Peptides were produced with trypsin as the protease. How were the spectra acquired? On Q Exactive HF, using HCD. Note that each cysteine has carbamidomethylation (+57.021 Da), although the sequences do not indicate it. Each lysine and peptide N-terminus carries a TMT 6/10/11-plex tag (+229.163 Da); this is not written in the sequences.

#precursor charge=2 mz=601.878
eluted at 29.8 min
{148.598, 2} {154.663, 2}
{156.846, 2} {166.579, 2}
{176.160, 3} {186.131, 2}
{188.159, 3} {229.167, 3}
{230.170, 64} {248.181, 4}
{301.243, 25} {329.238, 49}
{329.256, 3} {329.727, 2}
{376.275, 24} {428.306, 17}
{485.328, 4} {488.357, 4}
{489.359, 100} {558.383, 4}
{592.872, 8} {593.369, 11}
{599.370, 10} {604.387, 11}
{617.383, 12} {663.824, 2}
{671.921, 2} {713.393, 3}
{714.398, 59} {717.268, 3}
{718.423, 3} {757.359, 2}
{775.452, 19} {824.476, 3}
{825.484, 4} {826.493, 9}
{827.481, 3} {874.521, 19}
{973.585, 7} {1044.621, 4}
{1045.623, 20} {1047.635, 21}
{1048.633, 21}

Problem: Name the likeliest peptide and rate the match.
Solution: VVGNN[Deamidated]LK, confident

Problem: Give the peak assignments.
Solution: y2 (489.36), tag ion (230.17), b5 (714.40), b1 (329.24), a1 (301.24), y1 (376.28), y5 (775.45), y6 (874.52), b2 (428.31), prec-NH3(2+) (593.37), y3 (604.39), b4 (599.37), prec-H2O(2+) (592.87), b3 (485.33), y4 (718.42), b6 (827.48)

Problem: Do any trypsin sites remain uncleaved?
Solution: The peptide contains none.

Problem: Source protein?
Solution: Tropomyosin (A4URH3), residues 199 to 205.

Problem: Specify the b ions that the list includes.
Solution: b1, b2, b3, b4, b5 and b6.